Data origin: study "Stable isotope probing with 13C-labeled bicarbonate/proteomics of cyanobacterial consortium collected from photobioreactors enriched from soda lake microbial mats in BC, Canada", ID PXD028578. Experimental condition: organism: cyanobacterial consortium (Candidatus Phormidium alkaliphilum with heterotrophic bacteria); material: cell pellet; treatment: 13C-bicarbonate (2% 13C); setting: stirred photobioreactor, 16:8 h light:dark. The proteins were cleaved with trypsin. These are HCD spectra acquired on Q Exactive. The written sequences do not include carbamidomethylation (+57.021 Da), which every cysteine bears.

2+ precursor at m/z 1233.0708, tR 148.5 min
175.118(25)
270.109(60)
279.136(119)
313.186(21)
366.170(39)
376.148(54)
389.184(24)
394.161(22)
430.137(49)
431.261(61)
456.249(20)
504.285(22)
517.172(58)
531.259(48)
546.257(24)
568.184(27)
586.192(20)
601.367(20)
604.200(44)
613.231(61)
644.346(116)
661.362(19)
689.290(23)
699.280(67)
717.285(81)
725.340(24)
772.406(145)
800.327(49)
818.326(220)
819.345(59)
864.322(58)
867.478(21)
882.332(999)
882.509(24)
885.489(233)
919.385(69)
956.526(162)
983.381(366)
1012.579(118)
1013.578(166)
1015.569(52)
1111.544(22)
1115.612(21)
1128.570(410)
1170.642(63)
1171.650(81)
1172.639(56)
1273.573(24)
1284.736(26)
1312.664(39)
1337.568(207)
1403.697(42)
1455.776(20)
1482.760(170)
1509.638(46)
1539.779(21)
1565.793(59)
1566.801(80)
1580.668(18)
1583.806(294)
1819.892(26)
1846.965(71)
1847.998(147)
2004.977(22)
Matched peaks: 279.136 = y(2) | 366.170 = y(3) | 613.231 = y(5) | 882.332 = y(8) | 983.381 = y(9) | 1337.568 = y(13) | 1509.638 = y(15) | 1580.668 = y(16) | 389.184 = b(3) | 531.259 = b(5) | 644.346 = b(6) | 772.406 = b(7) | 885.489 = b(8) | 956.526 = b(9) | 1128.570 = b(11) | 1312.664 = b(13) | 1482.760 = b(15) | 1583.806 = b(16) | 864.322 = y(8)-H2O | 919.385 = y(9)-CH4SO | 1273.573 = y(13)-CH4SO | 867.478 = b(8)-H2O | 1111.544 = b(11)-NH3 | 1565.793 = b(16)-H2O | 1566.801 = b(16)-NH3 | 270.109 = int. GDP | 313.186 = int. ALQ | 430.137 = int. PGDC | 517.172 = int. PGDCS | 604.200 = int. PGDCSS
Peptide: MKEAALQIAGDPSGITPGDCSSLM(+15.99) (confident)
Modified residues: oxidation on M24
Monoisotopic mass: 2464.1284 Da
Precursor mass error: -0.5 ppm
Intensity explained: 69%
Bonds covered: 13 of 23
Specificity: one end was not made by the enzyme